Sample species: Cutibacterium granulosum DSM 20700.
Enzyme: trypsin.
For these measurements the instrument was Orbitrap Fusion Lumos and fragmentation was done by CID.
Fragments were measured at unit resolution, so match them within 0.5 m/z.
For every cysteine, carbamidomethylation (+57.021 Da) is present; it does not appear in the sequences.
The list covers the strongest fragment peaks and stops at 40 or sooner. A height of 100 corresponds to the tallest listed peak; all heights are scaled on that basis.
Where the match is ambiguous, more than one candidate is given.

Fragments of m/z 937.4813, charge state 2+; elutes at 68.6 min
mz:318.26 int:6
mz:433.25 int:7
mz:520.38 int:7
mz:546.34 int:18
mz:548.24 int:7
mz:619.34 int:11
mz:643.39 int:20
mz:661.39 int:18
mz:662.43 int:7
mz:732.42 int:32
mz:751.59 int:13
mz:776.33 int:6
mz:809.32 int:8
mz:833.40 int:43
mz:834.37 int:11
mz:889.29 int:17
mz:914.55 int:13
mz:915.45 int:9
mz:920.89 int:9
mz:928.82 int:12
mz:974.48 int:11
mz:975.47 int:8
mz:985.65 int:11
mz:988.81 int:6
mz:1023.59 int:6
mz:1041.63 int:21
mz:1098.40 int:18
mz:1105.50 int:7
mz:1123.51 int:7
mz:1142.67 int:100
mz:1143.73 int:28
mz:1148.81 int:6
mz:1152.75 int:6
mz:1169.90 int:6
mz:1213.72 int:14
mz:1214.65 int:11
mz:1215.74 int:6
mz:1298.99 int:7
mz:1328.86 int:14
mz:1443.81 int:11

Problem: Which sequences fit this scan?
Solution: LGFLDDAPIVGDDGQLTK (almost certain, 99%)

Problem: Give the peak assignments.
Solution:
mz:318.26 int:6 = b3
mz:433.25 int:7 = unassigned
mz:520.38 int:7 = unassigned
mz:546.34 int:18 = y5 or b5
mz:548.24 int:7 = unassigned
mz:619.34 int:11 = unassigned
mz:643.39 int:20 = b6-H2O or y6-H2O
mz:661.39 int:18 = b6 or y6
mz:662.43 int:7 = unassigned
mz:732.42 int:32 = b7
mz:751.59 int:13 = unassigned
mz:776.33 int:6 = y7
mz:809.32 int:8 = unassigned
mz:833.40 int:43 = y8
mz:834.37 int:11 = y8 iso1
mz:889.29 int:17 = unassigned
mz:914.55 int:13 = y9-H2O or a9
mz:915.45 int:9 = unassigned
mz:920.89 int:9 = unassigned
mz:928.82 int:12 = prec-H2O++
mz:974.48 int:11 = unassigned
mz:975.47 int:8 = unassigned
mz:985.65 int:11 = unassigned
mz:988.81 int:6 = unassigned
mz:1023.59 int:6 = b10-H2O
mz:1041.63 int:21 = b10
mz:1098.40 int:18 = unassigned
mz:1105.50 int:7 = unassigned
mz:1123.51 int:7 = unassigned
mz:1142.67 int:100 = y11
mz:1143.73 int:28 = y11 iso1
mz:1148.81 int:6 = unassigned
mz:1152.75 int:6 = unassigned
mz:1169.90 int:6 = unassigned
mz:1213.72 int:14 = y12 or b12
mz:1214.65 int:11 = unassigned
mz:1215.74 int:6 = unassigned
mz:1298.99 int:7 = unassigned
mz:1328.86 int:14 = y13
mz:1443.81 int:11 = y14

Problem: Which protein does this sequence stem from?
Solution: Glycosyltransferase family 1 protein (L860_04240, A0A9X5LUZ8), residues 7 to 24; number of other genes with the same peptide: 1.

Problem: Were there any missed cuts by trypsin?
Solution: No.

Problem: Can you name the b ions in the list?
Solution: b3, b7 and b10.

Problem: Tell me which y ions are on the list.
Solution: y7, y8, y11, y13 and y14.